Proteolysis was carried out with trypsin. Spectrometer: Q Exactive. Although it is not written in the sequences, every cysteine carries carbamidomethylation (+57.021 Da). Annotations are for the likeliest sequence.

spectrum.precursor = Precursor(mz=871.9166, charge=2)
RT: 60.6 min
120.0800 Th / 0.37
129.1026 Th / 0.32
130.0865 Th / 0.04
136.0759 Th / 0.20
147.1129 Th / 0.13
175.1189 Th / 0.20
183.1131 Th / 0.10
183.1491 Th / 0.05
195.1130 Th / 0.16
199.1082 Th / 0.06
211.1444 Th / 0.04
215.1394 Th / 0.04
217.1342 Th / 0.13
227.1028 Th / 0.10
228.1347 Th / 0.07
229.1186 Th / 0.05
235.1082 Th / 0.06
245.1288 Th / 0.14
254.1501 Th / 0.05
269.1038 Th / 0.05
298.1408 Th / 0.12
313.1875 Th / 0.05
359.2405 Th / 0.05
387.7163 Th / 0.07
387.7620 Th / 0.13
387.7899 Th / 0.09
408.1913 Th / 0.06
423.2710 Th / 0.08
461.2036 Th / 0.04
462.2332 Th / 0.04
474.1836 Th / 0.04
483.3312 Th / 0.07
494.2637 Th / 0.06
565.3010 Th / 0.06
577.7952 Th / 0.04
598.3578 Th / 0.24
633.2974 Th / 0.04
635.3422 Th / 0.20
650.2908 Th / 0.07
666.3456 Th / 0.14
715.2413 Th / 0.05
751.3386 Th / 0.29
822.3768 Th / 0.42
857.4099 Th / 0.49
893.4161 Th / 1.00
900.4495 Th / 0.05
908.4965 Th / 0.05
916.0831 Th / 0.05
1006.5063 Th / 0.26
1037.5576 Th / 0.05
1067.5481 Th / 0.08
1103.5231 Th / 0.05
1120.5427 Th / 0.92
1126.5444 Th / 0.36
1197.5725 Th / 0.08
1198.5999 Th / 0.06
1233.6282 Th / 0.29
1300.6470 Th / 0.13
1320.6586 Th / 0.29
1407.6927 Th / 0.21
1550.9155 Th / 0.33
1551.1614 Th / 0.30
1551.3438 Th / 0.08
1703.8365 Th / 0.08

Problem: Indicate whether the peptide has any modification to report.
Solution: No, none.

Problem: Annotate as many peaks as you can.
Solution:
175.1189,y(1)+ +R
462.2332,y(4)+ +SAE
650.2908,y(6)+ +GM
751.3386,y(7)+ +T
822.3768,y(8)+ +A
893.4161,y(9)+ +A
1006.5063,y(10)+ +I
1120.5427,y(11)+ +N
1233.6282,y(12)+ +I
1320.6586,y(13)+ +S
1407.6927,y(14)+ +S
1103.5231,y(11)-NH3+
228.1347,int. IN
235.1082,int. FS
120.0800,immonium F

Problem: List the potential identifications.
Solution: GMFSSINIAATGMSAER
How sure: very strong

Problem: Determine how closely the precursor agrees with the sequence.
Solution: The m/z should be 871.9136 in theory, so the error is +3.4 ppm.

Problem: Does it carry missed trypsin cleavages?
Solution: No, none.

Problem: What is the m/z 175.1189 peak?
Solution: The m/z 175.1189 peak is y(1)+, meaning the last residue (R), charge 1+.